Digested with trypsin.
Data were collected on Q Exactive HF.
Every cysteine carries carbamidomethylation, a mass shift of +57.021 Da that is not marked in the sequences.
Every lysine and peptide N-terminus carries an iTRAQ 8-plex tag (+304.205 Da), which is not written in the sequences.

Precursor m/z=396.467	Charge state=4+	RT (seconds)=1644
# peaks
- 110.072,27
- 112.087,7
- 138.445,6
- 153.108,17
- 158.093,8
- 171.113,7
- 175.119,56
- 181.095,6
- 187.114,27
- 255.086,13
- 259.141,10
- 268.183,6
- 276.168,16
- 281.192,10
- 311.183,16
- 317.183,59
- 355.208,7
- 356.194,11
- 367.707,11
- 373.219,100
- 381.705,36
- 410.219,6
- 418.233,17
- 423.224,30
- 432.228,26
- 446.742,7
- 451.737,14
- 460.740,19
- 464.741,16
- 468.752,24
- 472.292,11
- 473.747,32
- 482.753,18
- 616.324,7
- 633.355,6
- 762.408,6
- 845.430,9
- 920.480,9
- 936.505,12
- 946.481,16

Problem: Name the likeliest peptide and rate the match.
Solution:
#1 RGN[+0.9840]ETTFVPTR 98%

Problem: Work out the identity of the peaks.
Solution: 112.09 immonium R-NH3, 158.09 y1-NH3, 175.12 y1, 187.11 y3++, 259.14 y2-NH3, 276.17 y2, 317.18 b3++, 355.21 y3-H2O, 356.19 y3-NH3, 373.22 y3, 381.71 b4++, 423.22 b5-H2O++, 432.23 b5++, 472.29 y4, 473.75 b6-H2O++, 482.75 b6++, 616.32 b3-NH3, 633.36 b3, 762.41 b4, 845.43 b5-H2O, 946.48 b6-H2O

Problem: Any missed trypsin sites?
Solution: 1 (after R1).

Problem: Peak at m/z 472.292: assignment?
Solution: mz=472.292; ion=y4; description=the last 4 residues (VPTR), charge 1+

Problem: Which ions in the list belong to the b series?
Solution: b3, b4, b5 and b6.

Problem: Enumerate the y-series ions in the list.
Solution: y1, y2, y3 and y4.